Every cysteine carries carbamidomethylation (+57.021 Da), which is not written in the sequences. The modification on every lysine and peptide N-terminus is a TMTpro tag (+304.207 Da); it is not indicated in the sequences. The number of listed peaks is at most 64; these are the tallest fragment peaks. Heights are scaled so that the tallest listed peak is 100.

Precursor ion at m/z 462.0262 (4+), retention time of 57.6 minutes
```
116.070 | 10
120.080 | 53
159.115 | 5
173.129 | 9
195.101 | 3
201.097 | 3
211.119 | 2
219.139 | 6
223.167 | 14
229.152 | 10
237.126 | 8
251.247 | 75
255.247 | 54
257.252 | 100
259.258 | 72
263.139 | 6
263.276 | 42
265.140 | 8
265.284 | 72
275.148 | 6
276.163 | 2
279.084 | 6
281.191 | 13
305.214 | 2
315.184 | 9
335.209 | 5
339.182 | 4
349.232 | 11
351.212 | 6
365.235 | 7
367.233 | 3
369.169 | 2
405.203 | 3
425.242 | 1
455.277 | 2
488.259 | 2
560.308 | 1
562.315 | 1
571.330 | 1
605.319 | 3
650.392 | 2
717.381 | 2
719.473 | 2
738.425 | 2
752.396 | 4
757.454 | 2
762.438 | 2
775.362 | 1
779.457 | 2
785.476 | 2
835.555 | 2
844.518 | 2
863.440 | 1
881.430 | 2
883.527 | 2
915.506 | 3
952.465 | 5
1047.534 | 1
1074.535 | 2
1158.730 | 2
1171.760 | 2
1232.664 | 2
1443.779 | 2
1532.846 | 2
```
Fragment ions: 120.080 (immonium F), 276.163 (y2), 305.214 (intact tag), 365.235 (b4+++), 405.203 (y3), 605.319 (y5), 752.396 (y6), 785.476 (b8++), 863.440 (y7-H2O), 881.430 (y7), 952.465 (y8)
Best hit: KRAEFTVETR, good, 90%
Modified residues: only the fixed ones
Elemental formula: C69[13C]14H139N19[15N]4O23
Theoretical neutral mass: 1844.0765 Da
Error: -0.5 ppm
Cleavages seen: 6 of 9
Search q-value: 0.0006
Neutral mass: 1844.076 Da
Residues whose order the peaks leave open: K1-R2, T6-V7, T9-R10

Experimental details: Sampled organism(s): Cricetulus griseus. Sample conditions: run type: fraction series; strain: CHO-K1 GS; material: cells; extract: tryptic peptides, high pH reversed-phase fraction; fraction: fraction 3. Protease for the digest: trypsin. Which instrument? timsTOF Pro.